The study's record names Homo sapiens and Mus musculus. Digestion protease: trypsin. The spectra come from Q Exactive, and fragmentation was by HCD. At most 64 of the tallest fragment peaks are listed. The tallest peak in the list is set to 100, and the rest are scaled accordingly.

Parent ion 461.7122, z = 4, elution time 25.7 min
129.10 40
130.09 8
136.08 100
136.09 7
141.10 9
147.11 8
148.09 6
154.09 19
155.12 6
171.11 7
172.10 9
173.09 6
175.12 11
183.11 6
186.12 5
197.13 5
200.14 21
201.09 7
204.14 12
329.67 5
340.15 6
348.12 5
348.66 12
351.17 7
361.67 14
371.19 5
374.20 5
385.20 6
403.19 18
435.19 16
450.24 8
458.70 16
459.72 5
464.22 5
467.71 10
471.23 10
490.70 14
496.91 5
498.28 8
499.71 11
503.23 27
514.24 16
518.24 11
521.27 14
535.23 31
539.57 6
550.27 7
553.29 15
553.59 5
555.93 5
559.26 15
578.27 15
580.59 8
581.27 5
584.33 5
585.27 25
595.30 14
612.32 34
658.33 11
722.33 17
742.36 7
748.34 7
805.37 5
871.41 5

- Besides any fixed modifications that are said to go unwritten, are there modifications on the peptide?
  Yes. To report: oxidation on M9 and oxidation on M13.

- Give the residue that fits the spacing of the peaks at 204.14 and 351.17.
  The match is methionine (M) with oxidation: gap 147.03, residue mass 147.04.

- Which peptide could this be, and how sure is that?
  NIRNNYAEM[Oxidation]HAYM[Oxidation]GK
Chance of being right: 99%
Runners-up: n/a

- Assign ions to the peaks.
  129.10,y1-H2O
130.09,y1-NH3
136.08,imm. Y
147.11,y1
173.09,internal AE-CO
186.12,y2-H2O
200.14,a2
201.09,internal AE
204.14,y2
329.67,y6-CH4SO++
348.12,internal AEM[Oxidation]
351.17,y3
361.67,y6++
385.20,internal RNN
403.19,y7-CH4SO++
435.19,y7++
467.71,y8-CH4SO++
490.70,y8-H2O++
498.28,b4
499.71,y8++
503.23,y9-CH4SO++
514.24,y4
521.27,y5-CH4SO
535.23,y9++
539.57,y13+++
584.33,a5
585.27,y5
595.30,b5-NH3
612.32,b5
658.33,y6-CH4SO
722.33,y6
805.37,y7-CH4SO

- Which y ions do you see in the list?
  y1, y2, y3, y4, y5, y6, y7, y8, y9 and y13.

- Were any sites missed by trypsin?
  The enzyme failed to cut after R3, giving a count of 1.

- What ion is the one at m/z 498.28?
  The signal at m/z 498.28 is annotated b4: the first 4 residues (NIRN), charge 1+.

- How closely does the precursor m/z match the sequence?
  The m/z calculates to 461.7108, so the error is +3.0 ppm.